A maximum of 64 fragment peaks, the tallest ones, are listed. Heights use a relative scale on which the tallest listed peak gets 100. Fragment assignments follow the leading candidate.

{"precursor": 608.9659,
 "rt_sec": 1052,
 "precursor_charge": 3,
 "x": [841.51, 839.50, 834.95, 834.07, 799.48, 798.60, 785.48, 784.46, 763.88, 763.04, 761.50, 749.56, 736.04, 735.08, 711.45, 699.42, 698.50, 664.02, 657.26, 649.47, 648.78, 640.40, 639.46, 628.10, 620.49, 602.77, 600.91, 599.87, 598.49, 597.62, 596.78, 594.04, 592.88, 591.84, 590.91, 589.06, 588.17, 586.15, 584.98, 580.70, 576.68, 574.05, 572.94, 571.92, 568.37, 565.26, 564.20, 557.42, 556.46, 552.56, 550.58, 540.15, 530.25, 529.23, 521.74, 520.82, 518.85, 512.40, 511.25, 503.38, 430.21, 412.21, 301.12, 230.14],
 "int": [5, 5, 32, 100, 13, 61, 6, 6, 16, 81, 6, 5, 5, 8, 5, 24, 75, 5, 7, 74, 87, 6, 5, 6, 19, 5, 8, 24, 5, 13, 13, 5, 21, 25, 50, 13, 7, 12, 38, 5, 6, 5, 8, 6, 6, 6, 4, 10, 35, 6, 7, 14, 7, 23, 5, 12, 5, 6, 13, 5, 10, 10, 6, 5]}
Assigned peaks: 230.14 [b_3]; 301.12 [b_4]; 412.21 [b_5-H2O]; 430.21 [b_5]; 511.25 [b_6-H2O]; 520.82 [y_12++]; 529.23 [b_6]; 530.25 [b_6 M+1]; 556.46 [y_13++]; 568.37 [b_7-H2O]; 584.98 [y_14++]; 620.49 [y_15++]; 648.78 [y_16++]; 657.26 [b_8]; 698.50 [y_17++]; 763.04 [y_18++]; 784.46 [y_8]; 785.48 [b_10]; 798.60 [y_19++]; 834.07 [y_20++]; 841.51 [y_9]
Sequence: SAAAEVGAGAGAAGGHEATAAK (0.99)
Mods: none
Chemical formula: C74H121N25O29
Monoisotopic mass: 1823.8762 Da
Mass error: -0.2 ppm
Bond coverage: 11 of 21
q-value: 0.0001
Species: Chlamydomonas reinhardtii
Neutral mass: 1823.876 Da
Order not fixed by the main ion series: S1-A2, G11-A13, G15-K22

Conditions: The sample was prepared from Chlamydomonas reinhardtii. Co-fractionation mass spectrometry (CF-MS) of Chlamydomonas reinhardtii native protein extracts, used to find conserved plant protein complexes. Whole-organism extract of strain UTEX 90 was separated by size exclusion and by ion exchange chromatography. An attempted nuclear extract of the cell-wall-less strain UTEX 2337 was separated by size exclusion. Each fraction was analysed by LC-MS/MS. The peptides result from digestion with trypsin. The method of fragmentation was CID. The fragment scans are low resolution (about ±0.5 m/z).